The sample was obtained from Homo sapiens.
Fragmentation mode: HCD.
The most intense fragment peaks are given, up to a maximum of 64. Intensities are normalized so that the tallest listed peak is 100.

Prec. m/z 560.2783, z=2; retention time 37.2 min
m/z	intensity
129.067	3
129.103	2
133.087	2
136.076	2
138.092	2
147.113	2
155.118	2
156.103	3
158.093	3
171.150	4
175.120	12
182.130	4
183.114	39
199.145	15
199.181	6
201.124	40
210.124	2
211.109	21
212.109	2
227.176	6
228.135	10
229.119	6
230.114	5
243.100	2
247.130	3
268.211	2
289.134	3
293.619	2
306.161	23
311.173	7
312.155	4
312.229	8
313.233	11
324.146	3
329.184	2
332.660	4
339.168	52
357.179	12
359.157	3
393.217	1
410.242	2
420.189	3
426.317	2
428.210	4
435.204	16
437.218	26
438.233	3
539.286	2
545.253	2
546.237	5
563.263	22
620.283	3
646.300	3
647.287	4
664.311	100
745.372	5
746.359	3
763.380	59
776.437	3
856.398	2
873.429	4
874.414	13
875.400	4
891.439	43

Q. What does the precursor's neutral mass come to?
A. Take the m/z, subtract 1.00728, multiply what remains by 2, and you get 1118.542 Da.

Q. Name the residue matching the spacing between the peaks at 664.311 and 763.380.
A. The gap comes to 99.069. The residue that fits is valine (V), residue mass 99.068.

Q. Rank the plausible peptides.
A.
#1 EVQVTQEMR - 99%

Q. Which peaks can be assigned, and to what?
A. 158.093 y1-17, 175.120 y1, 201.124 a2, 211.109 b2-18, 228.135 int VQ, 229.119 b2, 230.114 int TQ, 289.134 y2-17, 306.161 y2, 324.146 y5-17^2+, 329.184 a3, 332.660 y5^2+, 339.168 b3-18, 357.179 b3, 359.157 int TQE, 435.204 y3, 437.218 y7-18^2+, 438.233 b4-18, 539.286 b5-18, 545.253 y4-18, 546.237 y4-17, 563.263 y4, 646.300 y5-18, 647.287 y5-17, 664.311 y5, 745.372 y6-18, 746.359 y6-17, 763.380 y6, 873.429 y7-18, 874.414 y7-17, 891.439 y7